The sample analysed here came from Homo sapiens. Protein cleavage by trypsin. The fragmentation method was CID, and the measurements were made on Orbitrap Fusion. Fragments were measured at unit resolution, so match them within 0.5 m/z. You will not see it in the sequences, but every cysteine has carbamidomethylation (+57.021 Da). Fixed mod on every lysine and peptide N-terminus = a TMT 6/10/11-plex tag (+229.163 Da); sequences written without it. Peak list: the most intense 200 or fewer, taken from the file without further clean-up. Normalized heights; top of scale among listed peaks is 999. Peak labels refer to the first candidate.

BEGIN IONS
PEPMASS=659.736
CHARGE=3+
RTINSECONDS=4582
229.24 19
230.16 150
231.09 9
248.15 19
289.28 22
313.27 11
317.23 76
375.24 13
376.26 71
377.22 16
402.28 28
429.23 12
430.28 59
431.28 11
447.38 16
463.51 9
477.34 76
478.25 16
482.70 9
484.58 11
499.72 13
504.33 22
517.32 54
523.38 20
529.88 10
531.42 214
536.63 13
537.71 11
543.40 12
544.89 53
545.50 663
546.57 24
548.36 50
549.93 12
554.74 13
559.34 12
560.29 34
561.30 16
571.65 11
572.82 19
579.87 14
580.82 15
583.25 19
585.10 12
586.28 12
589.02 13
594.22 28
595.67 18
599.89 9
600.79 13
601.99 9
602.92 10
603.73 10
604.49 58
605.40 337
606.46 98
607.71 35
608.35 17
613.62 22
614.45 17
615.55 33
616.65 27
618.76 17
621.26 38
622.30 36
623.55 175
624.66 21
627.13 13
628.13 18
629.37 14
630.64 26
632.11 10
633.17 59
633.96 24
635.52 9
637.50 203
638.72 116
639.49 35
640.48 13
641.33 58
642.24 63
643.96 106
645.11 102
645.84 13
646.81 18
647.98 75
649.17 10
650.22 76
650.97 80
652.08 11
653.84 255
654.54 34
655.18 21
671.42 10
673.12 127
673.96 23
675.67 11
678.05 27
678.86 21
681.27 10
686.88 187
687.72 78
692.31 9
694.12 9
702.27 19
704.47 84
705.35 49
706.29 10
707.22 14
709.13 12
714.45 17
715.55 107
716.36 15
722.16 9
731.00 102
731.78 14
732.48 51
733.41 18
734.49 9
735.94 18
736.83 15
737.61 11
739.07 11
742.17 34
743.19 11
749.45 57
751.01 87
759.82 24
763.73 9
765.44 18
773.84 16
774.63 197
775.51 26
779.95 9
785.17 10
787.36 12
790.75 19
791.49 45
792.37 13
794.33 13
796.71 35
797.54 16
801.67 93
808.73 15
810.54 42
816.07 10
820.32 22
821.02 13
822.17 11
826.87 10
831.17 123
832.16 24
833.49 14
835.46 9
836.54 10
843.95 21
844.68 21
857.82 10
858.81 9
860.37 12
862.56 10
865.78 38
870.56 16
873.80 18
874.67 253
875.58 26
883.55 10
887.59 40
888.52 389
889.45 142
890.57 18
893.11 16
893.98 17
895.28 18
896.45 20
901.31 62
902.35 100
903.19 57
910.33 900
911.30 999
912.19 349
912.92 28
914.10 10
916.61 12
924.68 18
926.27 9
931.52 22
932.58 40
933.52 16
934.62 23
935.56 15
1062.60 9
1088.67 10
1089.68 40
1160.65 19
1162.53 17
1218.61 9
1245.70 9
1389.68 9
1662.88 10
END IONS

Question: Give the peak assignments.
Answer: a1 = 289.28; b1 = 317.23; y1 = 376.26; y1 M+1 = 377.22; a2 = 402.28; b2 = 430.28; b2 M+1 = 431.28; y2 = 477.34; y2 M+1 = 478.25; b3 = 517.32; y3-NH3 = 531.42; b6^2 = 545.50; y3 = 548.36; b4 = 604.49; y4 = 605.40; y4 M+1 = 606.46; y8^2 = 623.55; b8^2 = 637.50; precursor-H2O^3 = 653.84; b9^2 = 686.88; y5 = 704.47; y5 M+1 = 705.35; b10^2 = 715.55; y10^2 = 731.00; b5 = 732.48; b5 M+1 = 733.41; b11^2 = 751.01; y11^2 = 774.63; y6 = 791.49; y6 M+1 = 792.37; b12^2 = 801.67; y12^2 = 831.17; y7 = 888.52; y7 M+1 = 889.45; b6 = 1089.68

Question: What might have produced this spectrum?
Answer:
1) SLSSQKPSVGATK (99%)

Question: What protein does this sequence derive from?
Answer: Microtubule-associated serine/threonine-protein kinase 4 (MAST4, O15021), residues 2211 to 2223.